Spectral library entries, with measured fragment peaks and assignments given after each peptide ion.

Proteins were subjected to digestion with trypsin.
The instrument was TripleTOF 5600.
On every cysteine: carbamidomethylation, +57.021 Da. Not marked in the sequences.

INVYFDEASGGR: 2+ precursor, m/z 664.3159
  118.070,78
  129.102,64
  136.077,98 Imm-Y
  175.115,64
  200.134,59
  211.105,59 b2-NH3
  228.131,799 b2
  244.165,123
  263.099,78
  263.141,64 internal VY
  274.124,249
  282.180,78
  283.143,64
  310.175,93 b3-NH3
  327.204,376 b3
  373.185,78
  376.189,82 y4
  376.231,94
  445.260,109
  447.234,106 y5
  463.174,64
  473.235,64 b4-NH3
  528.201,69
  538.284,64
  566.283,74
  576.279,294 y6
  599.300,64
  637.340,78 b5
  646.192,142
  646.245,114
  656.326,64
  691.308,319 y7
  838.365,760 y8
  937.466,186
  938.496,78
  955.498,142
  1001.429,999 y9
  1100.506,594 y10
  1182.645,64
  1214.551,128 y11
Estimated probability: 99%

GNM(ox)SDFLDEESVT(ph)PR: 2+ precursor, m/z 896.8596
  216.105,94
  259.106,54
  272.170,188 y2
  341.212,81
  342.226,67
  355.216,40
  364.187,40
  426.251,54
  427.248,40
  430.190,40
  453.185,215 y3
  462.254,82
  463.264,54
  484.262,51
  521.169,54 b5
  523.269,81
  541.310,40 y5-H3PO4
  639.288,95 y5
  650.211,54 b6-H2O
  683.325,54
  753.302,47
  762.357,57
  799.386,54 y7-H3PO4
  867.361,54
  879.346,54 y7-H2O
  914.418,54 y8-H3PO4
  1012.376,58
  1013.401,55
  1052.160,67
  1125.479,81 y9
  1149.617,49
  1174.560,61 y10-H3PO4
  1225.551,54
  1264.558,54
  1272.537,67 y10
  1278.549,54
  1423.587,42 b13-H3PO4
  1792.334,324
  1792.721,999
  1805.859,67
Estimated probability: 98%

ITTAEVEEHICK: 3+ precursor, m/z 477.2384
  110.073,390 Imm-H
  120.081,531
  129.110,177
  130.087,285 y1-NH3
  142.121,213
  145.098,248
  147.114,213 y1
  173.091,213
  187.146,213 a2
  202.102,213 y3-NH3²⁺
  209.165,213
  215.138,283 b2
  219.111,213
  221.094,215
  235.105,390
  267.107,213
  283.108,567
  294.184,999
  307.149,498 y2
  332.124,177
  360.122,213
  378.137,250
  396.147,498
  420.228,213 y3
  445.204,248
  496.236,179
  523.191,248
  557.286,354 y4
  557.756,283 y9²⁺
  596.237,354
  608.283,392 y10²⁺
  624.248,213
  643.305,284
  658.833,177
  686.330,354 y5
  796.345,230
  815.374,532 y6
  914.446,427 y7
  1114.533,248 y9
  1280.606,256
Estimated probability: 99%